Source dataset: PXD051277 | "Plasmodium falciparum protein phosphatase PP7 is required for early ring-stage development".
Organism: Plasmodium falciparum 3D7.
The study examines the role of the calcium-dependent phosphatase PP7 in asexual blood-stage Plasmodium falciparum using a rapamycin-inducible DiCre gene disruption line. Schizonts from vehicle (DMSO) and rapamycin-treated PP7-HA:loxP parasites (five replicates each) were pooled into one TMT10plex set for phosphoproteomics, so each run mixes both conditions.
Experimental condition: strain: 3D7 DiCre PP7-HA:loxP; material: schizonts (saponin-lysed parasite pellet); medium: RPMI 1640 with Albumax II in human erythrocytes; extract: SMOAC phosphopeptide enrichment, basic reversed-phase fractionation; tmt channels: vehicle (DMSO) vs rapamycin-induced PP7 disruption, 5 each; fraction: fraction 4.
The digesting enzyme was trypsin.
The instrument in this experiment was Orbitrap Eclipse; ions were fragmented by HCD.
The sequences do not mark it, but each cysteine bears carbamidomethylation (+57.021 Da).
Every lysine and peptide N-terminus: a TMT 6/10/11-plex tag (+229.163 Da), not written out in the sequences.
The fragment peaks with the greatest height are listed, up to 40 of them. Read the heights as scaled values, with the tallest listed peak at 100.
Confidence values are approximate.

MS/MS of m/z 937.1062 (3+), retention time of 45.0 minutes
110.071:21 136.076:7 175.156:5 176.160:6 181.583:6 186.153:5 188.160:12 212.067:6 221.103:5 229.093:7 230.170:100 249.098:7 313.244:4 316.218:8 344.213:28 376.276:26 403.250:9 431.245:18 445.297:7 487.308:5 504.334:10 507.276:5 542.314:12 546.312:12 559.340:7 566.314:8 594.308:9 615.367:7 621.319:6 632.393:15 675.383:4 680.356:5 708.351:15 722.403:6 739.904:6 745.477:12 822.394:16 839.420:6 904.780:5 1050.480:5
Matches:
#1 NSYNNNNNNNIDVNRYNS(ph)K (very high)
Mods: phosphorylation on S18; Calculated mass: 2808.2982 Da; Bond coverage: 7 of 18; Source protein: Protein CINCH (PF3D7_0407800, Q9U0K8); Organism: Plasmodium falciparum; Precursor neutral mass: 2808.297 Da; Order not fixed by the main ion series: N8-S18
Annotation:
110.071 21 n/a
136.076 7 Y immonium
175.156 5 n/a
176.160 6 n/a
181.583 6 n/a
186.153 5 n/a
188.160 12 n/a
212.067 6 n/a
221.103 5 n/a
229.093 7 n/a
230.170 100 whole tag
249.098 7 n/a
313.244 4 n/a
316.218 8 a1
344.213 28 b1
376.276 26 y1
403.250 9 a2
431.245 18 b2
445.297 7 y2-H3PO4
487.308 5 n/a
504.334 10 n/a
507.276 5 n/a
542.314 12 n/a
546.312 12 y7-H3PO4^2
559.340 7 y3-H3PO4
566.314 8 a3
594.308 9 b3
615.367 7 n/a
621.319 6 n/a
632.393 15 n/a
675.383 4 n/a
680.356 5 a4
708.351 15 b4
722.403 6 y4-H3PO4
739.904 6 n/a
745.477 12 n/a
822.394 16 b5
839.420 6 n/a
904.780 5 n/a
1050.480 5 b7